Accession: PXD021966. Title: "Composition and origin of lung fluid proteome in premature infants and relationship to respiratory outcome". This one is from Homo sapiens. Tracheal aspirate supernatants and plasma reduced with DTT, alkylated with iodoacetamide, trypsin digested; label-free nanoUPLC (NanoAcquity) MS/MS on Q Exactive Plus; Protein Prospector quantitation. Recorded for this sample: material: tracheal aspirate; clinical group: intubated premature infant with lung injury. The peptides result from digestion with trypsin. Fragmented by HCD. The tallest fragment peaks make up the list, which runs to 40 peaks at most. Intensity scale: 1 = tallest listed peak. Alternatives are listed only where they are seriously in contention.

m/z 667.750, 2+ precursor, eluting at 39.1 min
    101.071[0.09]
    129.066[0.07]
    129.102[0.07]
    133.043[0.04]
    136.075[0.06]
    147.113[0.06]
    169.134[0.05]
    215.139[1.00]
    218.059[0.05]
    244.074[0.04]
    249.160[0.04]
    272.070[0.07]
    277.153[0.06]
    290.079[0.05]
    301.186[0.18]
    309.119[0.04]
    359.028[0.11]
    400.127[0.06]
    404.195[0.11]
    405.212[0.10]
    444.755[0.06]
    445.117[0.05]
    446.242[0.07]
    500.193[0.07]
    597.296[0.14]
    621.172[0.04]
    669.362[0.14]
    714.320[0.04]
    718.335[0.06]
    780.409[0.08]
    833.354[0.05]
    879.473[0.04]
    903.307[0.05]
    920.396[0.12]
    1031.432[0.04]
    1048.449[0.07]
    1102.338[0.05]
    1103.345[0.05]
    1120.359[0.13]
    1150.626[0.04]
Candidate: GC(cam)GEGC(cam)GPQGC(cam)PV [70%]
Precursor neutral mass: 1333.485 Da
What each peak is: y2 at 215.139, b11 at 1120.359, Imm-Q at 101.071, b11-H2O M+1 at 1103.345, b2 at 218.059, b11-H2O at 1102.338, b9 at 903.307, y7 at 714.320, Imm-C(cam) at 133.043, b6 at 621.172